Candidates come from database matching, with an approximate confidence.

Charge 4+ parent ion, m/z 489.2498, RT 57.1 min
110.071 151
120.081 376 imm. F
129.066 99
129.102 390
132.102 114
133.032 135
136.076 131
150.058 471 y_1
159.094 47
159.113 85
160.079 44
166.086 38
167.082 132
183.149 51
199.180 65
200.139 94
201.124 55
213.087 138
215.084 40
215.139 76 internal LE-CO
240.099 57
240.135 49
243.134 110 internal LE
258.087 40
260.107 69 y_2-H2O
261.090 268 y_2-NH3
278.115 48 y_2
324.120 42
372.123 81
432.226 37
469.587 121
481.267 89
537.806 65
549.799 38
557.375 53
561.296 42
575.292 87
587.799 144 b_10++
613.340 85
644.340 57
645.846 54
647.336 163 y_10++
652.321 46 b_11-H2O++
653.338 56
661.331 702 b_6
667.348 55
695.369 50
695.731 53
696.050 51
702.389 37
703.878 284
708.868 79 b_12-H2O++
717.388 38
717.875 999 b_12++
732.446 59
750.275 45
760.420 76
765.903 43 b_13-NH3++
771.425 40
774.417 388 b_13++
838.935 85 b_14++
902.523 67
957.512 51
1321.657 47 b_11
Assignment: GSMEKKERVEFILEQM (prob. 0.90)
Elemental formula: C84H140N22O27S2 | Monoisotopic mass: 1952.9700 Da | Bonds covered: 7 of 15 | Species: Homo sapiens | Measured neutral mass: 1952.970 Da

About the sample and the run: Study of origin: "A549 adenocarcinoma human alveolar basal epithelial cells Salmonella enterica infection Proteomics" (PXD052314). Organisms in this study: Escherichia coli and Homo sapiens. Conditions of this sample: strain: A549; material: cells. Prep note: protease digestion skipped. Mass spectrometer: Orbitrap Exploris 480. Fragmentation method: HCD.